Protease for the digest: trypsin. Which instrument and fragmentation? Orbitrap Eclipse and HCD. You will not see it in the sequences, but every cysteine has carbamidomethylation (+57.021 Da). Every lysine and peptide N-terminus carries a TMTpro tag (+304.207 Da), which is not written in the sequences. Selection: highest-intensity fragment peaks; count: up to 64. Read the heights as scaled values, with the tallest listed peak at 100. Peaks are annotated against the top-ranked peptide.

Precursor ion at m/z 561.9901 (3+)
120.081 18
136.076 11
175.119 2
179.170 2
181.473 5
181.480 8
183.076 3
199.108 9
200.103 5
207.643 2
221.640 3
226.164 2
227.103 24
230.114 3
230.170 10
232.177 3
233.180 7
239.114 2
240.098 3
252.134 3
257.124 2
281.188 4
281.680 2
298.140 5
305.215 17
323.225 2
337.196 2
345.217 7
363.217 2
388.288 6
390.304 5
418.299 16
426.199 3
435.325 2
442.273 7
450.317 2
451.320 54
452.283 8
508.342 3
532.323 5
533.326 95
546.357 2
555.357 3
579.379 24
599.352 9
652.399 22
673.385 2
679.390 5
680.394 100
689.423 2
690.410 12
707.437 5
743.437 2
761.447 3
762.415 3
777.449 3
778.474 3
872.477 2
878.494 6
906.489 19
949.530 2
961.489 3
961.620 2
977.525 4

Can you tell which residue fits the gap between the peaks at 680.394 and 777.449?
The spacing comes out at 97.055. That corresponds to proline (P), residue mass 97.053.

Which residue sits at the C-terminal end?
K = lysine.

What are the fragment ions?
b3: 680.394
b2: 533.326
y1: 451.320
y2: 579.379
internal PE: 227.103
a3: 652.399
b5: 906.489
immonium F: 120.081
cleaved tag: 305.215
b1: 418.299
y3-17: 690.410
internal PE-28: 199.108
a5: 878.494
y3: 707.437
a1: 390.304
internal PEA: 298.140
internal AQ: 200.103
b6: 977.525
y4-17: 761.447
y4: 778.474
b4: 777.449
internal PEAQ: 426.199
y3-18: 689.423
a6: 949.530
y1^2+: 226.164
internal QQ: 257.124
y2-17^2+: 281.680

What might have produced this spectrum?
  LDFPEAQQK - very high

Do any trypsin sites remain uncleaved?
None.

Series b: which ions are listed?
b1, b2, b3, b4, b5 and b6.

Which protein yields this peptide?
Zinc finger protein 638 (Znf638, Q61464, Mus musculus), residues 87 to 95 (shared; other genes: 1).